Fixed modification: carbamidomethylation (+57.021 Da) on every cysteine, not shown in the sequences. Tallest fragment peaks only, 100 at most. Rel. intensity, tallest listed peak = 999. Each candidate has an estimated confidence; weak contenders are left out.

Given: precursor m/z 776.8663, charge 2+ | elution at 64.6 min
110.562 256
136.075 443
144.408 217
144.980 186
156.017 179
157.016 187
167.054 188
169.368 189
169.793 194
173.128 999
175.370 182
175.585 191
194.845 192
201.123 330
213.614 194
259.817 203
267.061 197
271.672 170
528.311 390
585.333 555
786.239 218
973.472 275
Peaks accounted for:
mz,ion
528.311,y5+
585.333,y6+
973.472,y9+
201.123,b2+
173.128,a2+
136.075,Imm-Y
What it could be: {"TVYTDDCLGPGNLK": 0.90}
Modifications: only the fixed ones
Formula: C66H105N17O24S
Bond coverage: 4 of 13
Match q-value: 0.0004
Protein: Glucuronokinase with putative uridyl pyrophosphorylase (gkup, A0A671UCS4)
Species: Sparus aurata
Observed mass: 1551.718 Da
Residues the ladder does not order: T1-V2, Y3-D5, D6-L8, P10-K14

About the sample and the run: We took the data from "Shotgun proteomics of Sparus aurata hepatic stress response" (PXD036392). Sampled organism(s): Sparus aurata. Conditions of this sample: material: liver; trial: net handling; time: 45 days. Digestion was done with trypsin. What were the spectra measured on? Q Exactive.